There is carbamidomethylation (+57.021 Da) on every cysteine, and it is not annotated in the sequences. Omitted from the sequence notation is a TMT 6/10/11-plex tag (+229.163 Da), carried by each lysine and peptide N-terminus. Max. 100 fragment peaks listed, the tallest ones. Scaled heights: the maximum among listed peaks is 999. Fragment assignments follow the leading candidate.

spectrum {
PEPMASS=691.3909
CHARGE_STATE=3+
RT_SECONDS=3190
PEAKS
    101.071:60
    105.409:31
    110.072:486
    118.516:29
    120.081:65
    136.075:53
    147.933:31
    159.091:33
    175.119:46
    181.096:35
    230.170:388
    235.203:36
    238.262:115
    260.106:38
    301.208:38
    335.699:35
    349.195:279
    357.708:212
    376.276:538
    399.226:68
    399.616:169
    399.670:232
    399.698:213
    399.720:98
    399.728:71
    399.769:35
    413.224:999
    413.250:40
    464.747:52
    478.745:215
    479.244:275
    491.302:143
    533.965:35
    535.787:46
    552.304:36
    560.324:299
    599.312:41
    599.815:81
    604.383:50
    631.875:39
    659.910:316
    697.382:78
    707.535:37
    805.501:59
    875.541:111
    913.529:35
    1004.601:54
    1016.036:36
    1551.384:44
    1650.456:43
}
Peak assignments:
376.276 → y(1) +K
491.302 → y(2) +D
604.383 → y(3) +L
875.541 → y(6) +ALS
560.324 → b(4)
697.382 → b(5) +H
349.195 → b(5)^2
413.224 → b(6)^2 +Q
478.745 → b(7)^2 +M
599.312 → b(9)^2 +IQ
260.106 → internal QM
101.071 → immonium Q
110.072 → immonium H
230.170 → tag ion
Interpretation: GTTAHQMIQALSLDK [high, 99%]
Formula: C84[13C]8H156N22[15N]2O27S; Calculated mass: 2071.1502 Da; Mass error: +0.3 ppm; Share of listed intensity explained: 56%; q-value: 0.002; Protein: Serine (or cysteine) peptidase inhibitor, clade B, member 6b (Serpinb6b, A0A8I5ZQA7); Location: 47-61; Measured neutral mass: 2071.151 Da; Order not fixed by the main ion series: G1-A4, I8-Q9, A10-S12

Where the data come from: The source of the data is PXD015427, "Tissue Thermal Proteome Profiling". Sample organism: Rattus norvegicus. Enzyme: trypsin. Setup: Q Exactive, HCD.